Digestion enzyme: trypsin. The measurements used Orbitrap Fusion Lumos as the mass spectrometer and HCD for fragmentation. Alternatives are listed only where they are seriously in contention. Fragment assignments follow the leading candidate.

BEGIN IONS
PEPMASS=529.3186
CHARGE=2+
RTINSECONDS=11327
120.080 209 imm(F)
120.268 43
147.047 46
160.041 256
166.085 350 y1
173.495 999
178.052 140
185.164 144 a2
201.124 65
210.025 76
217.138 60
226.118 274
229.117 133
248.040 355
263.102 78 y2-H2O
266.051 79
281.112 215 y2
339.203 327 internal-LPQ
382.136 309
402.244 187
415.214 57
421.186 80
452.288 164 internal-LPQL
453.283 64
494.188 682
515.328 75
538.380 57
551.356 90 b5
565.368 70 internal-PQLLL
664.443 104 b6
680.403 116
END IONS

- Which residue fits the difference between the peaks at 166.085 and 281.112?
  The residue mass of aspartate (D) is 115.027, which matches the gap of 115.027.

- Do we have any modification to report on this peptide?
  The answer is no.

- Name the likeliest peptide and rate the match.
  VLPQLLLDF
How sure: very high